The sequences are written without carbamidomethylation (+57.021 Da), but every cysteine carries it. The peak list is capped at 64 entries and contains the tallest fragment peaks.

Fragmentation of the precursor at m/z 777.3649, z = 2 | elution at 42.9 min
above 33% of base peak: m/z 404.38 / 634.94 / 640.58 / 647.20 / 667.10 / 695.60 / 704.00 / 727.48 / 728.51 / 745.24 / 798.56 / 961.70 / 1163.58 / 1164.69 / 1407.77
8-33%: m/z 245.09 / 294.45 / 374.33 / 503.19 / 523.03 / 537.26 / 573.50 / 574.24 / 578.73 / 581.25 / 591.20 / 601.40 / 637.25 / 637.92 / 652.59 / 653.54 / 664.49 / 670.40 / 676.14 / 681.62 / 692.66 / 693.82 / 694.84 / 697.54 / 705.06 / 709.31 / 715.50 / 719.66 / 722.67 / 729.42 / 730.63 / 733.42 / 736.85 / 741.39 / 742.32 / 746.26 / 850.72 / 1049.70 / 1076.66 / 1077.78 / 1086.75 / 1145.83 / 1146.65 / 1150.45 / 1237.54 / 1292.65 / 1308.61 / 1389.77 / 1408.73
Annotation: 404.38 y4 | 640.58 y6 +HV | 727.48 y7 +S | 798.56 y8 +A | 961.70 y9 +Y | 1076.66 y10 +S[Formyl] | 1163.58 y11 +S | 1292.65 y12 +E | 647.20 y12++ | 704.00 y13++ +N | 1150.45 b10 | 1237.54 b11 +S | 1308.61 b12 +A | 1407.77 b13 +V | 1146.65 y11-NH3 | 573.50 y11-H2O++ | 374.33 b3-NH3 | 1389.77 y13-NH3 or b13-H2O | 728.51 y7 iso1 | 1077.78 y10 iso1 | 1408.73 b13 iso1
Proposed peptides:
1) FNESS[Formyl]YASHVSAVK [moderate]
2) FNES[Formyl]SYASHVSAVK [very weak]
Too few site-determining ions to place the modification firmly.
From protein: Protein timeless (tim, P49021) | Measured neutral mass: 1552.715 Da

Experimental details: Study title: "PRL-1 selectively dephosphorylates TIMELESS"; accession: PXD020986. Sample source (organism): Drosophila melanogaster. Conditions of this sample: strain: S2; material: cells, immunoprecipitated gel band. Proteolysis: trypsin. Fragmentation was carried out by CID, with LTQ Orbitrap Elite as the instrument. Fragments were measured at unit resolution, so match them within 0.5 m/z.